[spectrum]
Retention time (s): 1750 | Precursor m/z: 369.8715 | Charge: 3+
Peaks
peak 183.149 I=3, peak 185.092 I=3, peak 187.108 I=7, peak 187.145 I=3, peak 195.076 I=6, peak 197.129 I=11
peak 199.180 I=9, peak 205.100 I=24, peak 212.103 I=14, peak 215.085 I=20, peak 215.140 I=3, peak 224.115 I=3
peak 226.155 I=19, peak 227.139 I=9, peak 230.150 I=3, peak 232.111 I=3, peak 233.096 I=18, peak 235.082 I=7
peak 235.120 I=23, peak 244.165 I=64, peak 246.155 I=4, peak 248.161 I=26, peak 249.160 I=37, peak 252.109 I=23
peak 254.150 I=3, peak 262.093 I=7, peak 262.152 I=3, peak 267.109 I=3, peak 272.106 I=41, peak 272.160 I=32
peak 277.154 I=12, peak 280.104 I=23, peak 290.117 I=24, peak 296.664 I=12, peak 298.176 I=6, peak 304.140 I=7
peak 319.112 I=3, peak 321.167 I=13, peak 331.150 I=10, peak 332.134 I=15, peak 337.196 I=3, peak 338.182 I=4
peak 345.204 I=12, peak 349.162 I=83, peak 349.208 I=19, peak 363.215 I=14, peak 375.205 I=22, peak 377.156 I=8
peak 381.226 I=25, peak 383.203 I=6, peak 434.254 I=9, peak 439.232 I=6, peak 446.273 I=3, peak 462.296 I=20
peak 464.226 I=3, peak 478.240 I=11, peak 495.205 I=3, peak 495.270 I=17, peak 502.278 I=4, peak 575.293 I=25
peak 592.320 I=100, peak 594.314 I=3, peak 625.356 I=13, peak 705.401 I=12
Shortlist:
#1 MTGLIPNHPK (high, 99%)
PTMs: none; Theoretical neutral mass: 1106.5906 Da; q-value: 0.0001; From protein: Mkiaa0324 protein-like protein (LMXM_36_5820, E9AU16); Protein positions: 345-354; Residues the ladder does not order: M1-T2, P9-K10
Matched peaks:
  205.100 a_2+
  212.103 PN internal
  215.085 b_2-H2O+
  224.115 NH-CO internal
  226.155 y_2-H2O+
  227.139 y_2-NH3+
  233.096 b_2+
  235.120 HP internal
  244.165 y_2+
  252.109 NH internal
  254.150 TGL-H2O internal
  272.106 b_3-H2O+
  272.160 TGL internal
  290.117 b_3+
  296.664 y_5++
  349.162 PNH internal
  363.215 y_3-H2O+
  381.226 y_3+
  478.240 y_4-NH3+
  495.270 y_4+
  575.293 y_5-NH3+
  592.320 y_5+
  705.401 y_6+

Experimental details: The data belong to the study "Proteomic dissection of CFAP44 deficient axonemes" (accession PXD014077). The sample derives from Leishmania mexicana MHOM/GT/2001/U1103. Experimental condition: strain: MHOM/GT/2001/U1103 Cas9 T7; material: flagellar skeletons (axonemes) of promastigotes; genotype: parental (Cas9 T7); extract: detergent- and salt-insoluble flagellar skeleton fraction. The digesting enzyme was trypsin. MS/MS on Q Exactive, fragmentation by HCD.